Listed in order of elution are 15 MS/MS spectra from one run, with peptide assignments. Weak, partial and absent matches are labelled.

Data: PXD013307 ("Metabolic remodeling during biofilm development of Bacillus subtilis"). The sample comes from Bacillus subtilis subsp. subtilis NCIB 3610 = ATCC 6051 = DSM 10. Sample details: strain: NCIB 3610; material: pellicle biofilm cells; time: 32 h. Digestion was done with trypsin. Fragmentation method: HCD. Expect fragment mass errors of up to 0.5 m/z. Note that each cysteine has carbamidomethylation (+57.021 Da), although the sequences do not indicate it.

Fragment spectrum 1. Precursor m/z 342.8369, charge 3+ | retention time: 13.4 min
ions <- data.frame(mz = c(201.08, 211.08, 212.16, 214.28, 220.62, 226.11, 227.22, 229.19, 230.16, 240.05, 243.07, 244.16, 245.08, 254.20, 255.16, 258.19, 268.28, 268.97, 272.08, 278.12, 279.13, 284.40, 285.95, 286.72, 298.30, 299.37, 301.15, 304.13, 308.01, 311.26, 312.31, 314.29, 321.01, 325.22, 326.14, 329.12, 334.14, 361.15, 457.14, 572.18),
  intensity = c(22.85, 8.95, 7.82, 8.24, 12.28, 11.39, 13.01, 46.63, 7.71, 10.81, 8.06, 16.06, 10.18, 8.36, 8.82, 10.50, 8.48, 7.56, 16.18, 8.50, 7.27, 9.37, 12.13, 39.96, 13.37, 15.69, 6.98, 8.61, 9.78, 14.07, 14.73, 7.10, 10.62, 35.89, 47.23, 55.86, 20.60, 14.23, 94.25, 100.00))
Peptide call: no reliable match

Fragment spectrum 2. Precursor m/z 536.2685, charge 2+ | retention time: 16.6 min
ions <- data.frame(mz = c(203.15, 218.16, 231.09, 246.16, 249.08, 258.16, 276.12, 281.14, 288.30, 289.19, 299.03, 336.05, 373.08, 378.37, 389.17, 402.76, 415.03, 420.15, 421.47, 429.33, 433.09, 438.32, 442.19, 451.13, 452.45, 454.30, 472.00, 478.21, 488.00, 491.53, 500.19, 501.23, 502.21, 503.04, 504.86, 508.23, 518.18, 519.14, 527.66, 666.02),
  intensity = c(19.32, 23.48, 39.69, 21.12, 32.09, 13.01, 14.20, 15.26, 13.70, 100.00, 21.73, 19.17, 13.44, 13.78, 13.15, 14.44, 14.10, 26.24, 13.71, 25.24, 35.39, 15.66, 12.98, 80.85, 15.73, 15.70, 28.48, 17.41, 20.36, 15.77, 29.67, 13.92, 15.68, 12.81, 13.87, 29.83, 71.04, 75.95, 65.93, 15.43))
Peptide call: no reliable match

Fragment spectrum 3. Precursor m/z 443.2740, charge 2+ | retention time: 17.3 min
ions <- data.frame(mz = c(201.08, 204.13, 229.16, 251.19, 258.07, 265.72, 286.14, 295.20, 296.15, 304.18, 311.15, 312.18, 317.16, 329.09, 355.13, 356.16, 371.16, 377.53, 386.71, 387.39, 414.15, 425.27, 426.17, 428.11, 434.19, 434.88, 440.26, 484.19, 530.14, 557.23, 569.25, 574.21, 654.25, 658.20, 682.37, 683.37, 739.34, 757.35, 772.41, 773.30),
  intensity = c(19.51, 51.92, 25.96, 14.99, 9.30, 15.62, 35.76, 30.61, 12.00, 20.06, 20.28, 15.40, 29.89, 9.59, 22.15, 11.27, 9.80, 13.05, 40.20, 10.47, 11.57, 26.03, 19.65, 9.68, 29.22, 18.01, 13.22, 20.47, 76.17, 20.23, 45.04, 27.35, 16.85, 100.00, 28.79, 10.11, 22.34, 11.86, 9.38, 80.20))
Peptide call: LPTKEVAK
Conf.: 0.60
Identified fragments:
b(5): 569.25
y(7)^2: 386.71
y(3): 317.16
parent-18^2: 434.19
y(5): 574.21
b(7): 739.34
y(5)-17: 557.23
y(2)-17: 201.08
b(4): 440.26
y(7): 772.41

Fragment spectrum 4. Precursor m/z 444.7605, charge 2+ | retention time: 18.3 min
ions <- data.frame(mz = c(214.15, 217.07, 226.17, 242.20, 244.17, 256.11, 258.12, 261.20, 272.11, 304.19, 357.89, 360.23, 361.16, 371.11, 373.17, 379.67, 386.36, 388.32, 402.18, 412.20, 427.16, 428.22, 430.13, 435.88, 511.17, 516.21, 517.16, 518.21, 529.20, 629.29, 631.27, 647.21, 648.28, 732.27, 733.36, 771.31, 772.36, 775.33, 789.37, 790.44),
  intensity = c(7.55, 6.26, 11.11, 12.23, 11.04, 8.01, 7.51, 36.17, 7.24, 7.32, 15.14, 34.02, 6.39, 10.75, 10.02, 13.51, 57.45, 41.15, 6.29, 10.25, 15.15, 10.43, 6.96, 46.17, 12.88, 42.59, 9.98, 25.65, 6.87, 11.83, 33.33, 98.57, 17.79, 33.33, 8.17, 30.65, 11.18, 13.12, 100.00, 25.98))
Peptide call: LKETLER
Conf.: 0.85
Identified fragments:
y(5): 647.21
parent-18^2: 435.88
y(6)^2: 388.32
y(4): 518.21
y(5)+i: 648.28
y(6): 775.33
b(2): 242.20
y(5)-18: 629.29
b(3): 371.11
a(2): 214.15
y(2): 304.19

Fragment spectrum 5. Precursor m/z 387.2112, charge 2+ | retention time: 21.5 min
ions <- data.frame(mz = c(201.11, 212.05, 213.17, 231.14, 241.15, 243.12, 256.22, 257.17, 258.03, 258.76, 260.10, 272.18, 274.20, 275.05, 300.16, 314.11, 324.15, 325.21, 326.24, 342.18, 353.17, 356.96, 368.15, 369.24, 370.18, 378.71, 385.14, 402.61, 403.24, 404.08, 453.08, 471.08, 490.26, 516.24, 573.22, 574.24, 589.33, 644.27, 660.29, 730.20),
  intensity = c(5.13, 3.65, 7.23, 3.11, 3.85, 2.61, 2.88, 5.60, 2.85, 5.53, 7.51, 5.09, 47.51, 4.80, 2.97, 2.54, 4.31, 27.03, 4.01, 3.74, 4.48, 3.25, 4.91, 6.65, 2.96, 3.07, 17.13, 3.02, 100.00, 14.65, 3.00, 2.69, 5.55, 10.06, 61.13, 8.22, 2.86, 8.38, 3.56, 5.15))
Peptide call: EAGIEVR
Conf.: 0.90
Identified fragments:
y(3): 403.24
y(5): 573.22
y(2): 274.20
y(3)-18: 385.14
y(3)+i: 404.08
y(4): 516.24
y(6): 644.27
y(5)+i: 574.24
y(2)-17: 257.17
b(2): 201.11
b(4)-18: 353.17
y(2)-18: 256.22

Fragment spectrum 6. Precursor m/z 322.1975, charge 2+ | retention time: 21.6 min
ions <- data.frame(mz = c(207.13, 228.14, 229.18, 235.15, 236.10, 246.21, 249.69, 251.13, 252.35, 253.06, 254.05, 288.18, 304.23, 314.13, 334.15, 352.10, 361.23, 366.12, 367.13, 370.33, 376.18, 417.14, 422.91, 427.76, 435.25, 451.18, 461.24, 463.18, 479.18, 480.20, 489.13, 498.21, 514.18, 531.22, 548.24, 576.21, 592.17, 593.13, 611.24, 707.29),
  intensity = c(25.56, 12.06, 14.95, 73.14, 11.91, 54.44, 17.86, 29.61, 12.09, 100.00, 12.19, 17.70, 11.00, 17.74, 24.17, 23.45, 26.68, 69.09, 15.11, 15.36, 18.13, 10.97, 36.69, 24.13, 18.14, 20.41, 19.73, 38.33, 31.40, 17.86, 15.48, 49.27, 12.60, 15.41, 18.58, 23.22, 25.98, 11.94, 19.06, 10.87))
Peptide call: no confident match

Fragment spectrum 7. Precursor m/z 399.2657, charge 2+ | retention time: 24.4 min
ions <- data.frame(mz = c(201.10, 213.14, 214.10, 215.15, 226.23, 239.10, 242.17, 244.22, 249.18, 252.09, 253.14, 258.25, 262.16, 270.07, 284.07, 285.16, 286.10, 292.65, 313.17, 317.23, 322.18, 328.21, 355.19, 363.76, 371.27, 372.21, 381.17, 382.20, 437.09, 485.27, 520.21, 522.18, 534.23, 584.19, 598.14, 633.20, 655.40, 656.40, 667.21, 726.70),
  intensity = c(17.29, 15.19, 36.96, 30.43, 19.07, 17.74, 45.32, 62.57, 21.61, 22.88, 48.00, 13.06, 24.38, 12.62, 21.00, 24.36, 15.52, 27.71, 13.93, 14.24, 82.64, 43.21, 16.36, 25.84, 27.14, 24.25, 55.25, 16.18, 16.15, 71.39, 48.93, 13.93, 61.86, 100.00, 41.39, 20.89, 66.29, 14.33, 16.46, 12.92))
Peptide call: unknown

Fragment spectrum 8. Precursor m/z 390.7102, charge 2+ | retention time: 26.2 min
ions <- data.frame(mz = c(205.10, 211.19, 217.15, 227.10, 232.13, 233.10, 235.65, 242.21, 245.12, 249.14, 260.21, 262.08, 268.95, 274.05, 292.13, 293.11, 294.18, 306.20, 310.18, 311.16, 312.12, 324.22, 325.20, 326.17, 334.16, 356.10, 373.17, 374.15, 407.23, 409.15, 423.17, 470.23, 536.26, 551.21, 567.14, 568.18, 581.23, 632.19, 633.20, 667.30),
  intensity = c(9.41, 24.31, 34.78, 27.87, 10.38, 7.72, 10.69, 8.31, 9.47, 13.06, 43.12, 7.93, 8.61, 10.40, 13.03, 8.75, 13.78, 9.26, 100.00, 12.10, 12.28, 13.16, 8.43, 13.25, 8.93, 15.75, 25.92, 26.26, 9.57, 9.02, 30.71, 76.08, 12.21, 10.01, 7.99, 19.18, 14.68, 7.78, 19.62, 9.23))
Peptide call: unidentified

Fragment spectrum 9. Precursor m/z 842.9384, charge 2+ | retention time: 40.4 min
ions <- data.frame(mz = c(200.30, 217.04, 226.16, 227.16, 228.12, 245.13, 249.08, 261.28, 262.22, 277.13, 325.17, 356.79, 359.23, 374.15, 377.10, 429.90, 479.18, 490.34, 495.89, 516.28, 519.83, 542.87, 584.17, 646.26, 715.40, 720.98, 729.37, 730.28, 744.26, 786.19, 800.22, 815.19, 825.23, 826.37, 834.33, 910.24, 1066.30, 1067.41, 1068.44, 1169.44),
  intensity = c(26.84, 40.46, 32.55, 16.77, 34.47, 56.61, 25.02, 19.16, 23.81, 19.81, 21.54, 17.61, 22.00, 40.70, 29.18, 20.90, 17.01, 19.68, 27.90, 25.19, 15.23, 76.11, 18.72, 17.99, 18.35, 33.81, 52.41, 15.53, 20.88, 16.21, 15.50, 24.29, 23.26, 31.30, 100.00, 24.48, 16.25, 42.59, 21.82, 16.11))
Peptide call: NLPFEPERGEILDR
Conf.: 0.80
Identified fragments:
parent-18^2: 834.33
y(9)^2: 542.87
y(12)^2: 729.37
b(2): 228.12
a(2): 200.30
y(4): 516.28
b(3): 325.17
y(7)^2: 429.90
b(5)-17: 584.17
y(13)^2: 786.19
b(10): 1169.44

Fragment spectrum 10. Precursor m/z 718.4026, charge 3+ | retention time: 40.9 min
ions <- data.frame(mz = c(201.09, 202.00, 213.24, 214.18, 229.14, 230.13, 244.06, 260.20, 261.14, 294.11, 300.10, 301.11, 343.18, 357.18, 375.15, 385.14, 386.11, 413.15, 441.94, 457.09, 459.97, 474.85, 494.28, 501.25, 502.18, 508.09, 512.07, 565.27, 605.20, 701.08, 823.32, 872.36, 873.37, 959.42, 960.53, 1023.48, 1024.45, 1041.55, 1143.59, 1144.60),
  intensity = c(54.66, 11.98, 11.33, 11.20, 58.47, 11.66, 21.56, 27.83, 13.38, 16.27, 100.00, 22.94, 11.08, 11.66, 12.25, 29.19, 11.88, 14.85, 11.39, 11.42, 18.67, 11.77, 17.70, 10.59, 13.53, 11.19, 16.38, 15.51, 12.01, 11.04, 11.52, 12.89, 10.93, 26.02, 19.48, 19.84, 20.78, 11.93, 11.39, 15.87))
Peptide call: not identified

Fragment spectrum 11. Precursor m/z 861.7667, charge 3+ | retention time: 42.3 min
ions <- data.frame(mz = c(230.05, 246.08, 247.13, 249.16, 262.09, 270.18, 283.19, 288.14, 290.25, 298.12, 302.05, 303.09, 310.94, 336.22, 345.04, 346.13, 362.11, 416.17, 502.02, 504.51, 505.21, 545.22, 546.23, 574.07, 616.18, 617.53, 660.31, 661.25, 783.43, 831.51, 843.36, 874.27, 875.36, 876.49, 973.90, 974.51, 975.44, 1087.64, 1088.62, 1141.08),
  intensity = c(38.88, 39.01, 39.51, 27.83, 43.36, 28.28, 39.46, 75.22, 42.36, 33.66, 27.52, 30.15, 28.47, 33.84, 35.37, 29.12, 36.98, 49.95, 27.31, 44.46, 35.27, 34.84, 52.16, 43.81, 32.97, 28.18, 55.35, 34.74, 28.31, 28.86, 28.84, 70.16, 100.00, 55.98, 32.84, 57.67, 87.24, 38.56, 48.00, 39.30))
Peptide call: unknown

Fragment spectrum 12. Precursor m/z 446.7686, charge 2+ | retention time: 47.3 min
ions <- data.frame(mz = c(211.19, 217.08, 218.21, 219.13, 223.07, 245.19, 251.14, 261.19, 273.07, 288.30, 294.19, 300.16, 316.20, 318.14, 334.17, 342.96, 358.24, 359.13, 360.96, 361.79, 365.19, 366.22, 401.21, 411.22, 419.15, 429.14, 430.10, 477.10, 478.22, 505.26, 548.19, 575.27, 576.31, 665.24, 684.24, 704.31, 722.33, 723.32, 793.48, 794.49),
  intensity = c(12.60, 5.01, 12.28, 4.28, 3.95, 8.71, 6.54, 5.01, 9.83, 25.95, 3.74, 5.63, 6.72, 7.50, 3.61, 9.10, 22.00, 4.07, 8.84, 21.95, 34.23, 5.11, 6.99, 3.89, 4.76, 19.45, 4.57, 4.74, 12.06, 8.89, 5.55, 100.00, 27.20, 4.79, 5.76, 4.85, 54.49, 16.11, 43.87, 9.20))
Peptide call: VAFPIFAK
Conf.: 0.98
Identified fragments:
y(5): 575.27
y(6): 722.33
y(7): 793.48
y(3): 365.19
y(5)+i: 576.31
y(5)^2: 288.30
y(6)^2: 361.79
y(6)+i: 723.32
y(2): 218.21
y(4): 478.22
y(7)+i: 794.49
b(3): 318.14
b(3)-18: 300.16
y(3)+i: 366.22

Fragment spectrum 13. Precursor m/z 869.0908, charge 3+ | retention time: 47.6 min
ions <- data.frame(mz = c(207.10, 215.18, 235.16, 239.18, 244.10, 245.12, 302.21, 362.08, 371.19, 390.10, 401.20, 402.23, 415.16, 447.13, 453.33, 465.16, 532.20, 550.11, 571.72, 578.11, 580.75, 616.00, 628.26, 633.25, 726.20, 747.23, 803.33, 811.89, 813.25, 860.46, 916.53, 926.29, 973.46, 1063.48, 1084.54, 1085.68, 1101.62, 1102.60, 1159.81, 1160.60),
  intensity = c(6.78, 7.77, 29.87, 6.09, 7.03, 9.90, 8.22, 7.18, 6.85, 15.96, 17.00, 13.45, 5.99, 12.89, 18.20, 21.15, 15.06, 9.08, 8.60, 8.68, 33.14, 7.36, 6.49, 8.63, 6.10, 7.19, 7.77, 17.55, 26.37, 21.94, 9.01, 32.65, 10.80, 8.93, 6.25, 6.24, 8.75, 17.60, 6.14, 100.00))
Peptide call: none found

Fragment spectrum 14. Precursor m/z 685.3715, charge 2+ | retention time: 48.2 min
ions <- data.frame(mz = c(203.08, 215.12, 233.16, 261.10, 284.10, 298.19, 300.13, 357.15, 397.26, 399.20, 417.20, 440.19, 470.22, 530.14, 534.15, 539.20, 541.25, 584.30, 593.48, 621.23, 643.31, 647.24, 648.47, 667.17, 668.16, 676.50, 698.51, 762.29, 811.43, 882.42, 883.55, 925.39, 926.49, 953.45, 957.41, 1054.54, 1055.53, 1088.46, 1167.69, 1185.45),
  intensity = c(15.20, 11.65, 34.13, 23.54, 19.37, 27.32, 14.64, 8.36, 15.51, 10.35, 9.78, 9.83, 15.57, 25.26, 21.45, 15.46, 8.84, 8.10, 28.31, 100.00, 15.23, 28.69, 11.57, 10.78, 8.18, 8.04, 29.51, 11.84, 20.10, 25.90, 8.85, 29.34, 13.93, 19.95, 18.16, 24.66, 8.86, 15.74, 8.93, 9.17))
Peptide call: no reliable match

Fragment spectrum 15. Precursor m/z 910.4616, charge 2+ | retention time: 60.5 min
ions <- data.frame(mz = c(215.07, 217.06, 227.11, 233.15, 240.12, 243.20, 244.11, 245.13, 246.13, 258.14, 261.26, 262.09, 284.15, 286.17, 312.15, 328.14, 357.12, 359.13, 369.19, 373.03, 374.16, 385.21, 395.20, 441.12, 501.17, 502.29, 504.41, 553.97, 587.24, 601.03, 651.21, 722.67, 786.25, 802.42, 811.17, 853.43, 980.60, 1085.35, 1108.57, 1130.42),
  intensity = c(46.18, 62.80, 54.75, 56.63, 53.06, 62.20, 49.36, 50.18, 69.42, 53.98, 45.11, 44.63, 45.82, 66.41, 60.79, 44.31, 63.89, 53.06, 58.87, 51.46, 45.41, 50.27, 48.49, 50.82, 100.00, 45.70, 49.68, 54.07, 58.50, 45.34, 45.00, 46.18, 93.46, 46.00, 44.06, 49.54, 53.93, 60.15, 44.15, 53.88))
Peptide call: unknown